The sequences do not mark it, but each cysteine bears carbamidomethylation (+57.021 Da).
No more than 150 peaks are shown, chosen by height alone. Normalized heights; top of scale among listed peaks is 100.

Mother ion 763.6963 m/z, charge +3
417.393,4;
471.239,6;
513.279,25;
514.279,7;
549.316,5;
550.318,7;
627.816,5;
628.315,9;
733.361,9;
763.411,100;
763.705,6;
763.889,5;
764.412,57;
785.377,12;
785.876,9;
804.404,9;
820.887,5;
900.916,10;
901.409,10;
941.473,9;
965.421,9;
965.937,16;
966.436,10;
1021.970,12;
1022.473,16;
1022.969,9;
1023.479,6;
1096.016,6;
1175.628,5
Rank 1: VFLECAWEALEHAGYPPSGR
Estimated confidence: 99%
Molecular formula: C104H149N27O30S | Calculated mass: 2288.0684 Da | Precursor mass error: -0.6 ppm | Matched intensity: 40% | Bonds covered: 10 of 19 | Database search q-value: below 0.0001 | Protein's organism: Myxococcus xanthus
Explained peaks: [(513.279, "y5"), (1022.473, "y18(2+) isotope"), (785.377, "y14(2+)"), (1021.970, "y18(2+)"), (900.916, "y16(2+)"), (941.473, "y9"), (733.361, "y7"), (1022.969, "y18(2+) 2nd isotope"), (804.404, "y8"), (785.876, "y14(2+) isotope"), (965.421, "y17(2+)"), (514.279, "y5 isotope"), (471.239, "y9(2+)"), (1023.479, "y18(2+) 3rd isotope"), (627.816, "y12(2+)"), (820.887, "y15(2+)")]

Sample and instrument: Source organism: Myxococcus xanthus. Conditions of this sample: material: cells; treatment: biotin 100 µM and cephalexin 35 µg/ml; time: 4 h; medium: 1% CTT liquid medium; extract: streptavidin enrichment of biotinylated proteins, on-bead tryptic digest. The protease here was trypsin. Setup: Orbitrap Exploris 480, HCD.